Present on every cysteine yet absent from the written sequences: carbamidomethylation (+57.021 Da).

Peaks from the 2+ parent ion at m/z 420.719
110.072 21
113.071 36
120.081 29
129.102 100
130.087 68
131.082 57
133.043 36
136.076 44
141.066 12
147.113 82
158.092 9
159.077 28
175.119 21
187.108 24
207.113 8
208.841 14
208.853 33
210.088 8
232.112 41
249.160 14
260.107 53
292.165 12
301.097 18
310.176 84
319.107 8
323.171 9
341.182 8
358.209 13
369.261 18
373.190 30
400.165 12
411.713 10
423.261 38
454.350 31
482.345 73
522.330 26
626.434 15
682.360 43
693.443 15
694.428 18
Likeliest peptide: GTCVIYK (0.99)
PTMs: only the fixed ones
Monoisotopic mass: 839.4211 Da
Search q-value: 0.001
Neutral mass: 839.423 Da
Residues the ladder does not order: G1-T2
Peaks accounted for: y1-H2O+ at 129.102 | y1-NH3+ at 130.087 | a2+ at 131.082 | Imm-C(cam) at 133.043 | Imm-Y at 136.076 | b2-H2O+ at 141.066 | y1+ at 147.113 | b2+ at 159.077 | internal-CV-CO at 232.112 | internal-CV at 260.107 | y2-H2O+ at 292.165 | b3-H2O+ at 301.097 | y2+ at 310.176 | b3+ at 319.107 | internal-CVI at 373.190 | b4-H2O+ at 400.165 | p-H2O++ at 411.713 | y3+ at 423.261 | y4+ at 522.330 | y5+ at 682.360

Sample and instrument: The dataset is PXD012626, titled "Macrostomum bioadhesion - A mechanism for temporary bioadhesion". The biological material was derived from Macrostomum lignano. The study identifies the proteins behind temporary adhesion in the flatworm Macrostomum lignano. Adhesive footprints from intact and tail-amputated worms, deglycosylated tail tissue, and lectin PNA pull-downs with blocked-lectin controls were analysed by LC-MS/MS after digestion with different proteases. Conditions of this sample: strain: DV1; material: tail tissue; extract: deglycosylated. The digestion used trypsin. Peptides were fragmented with HCD and the spectra were recorded on Q Exactive.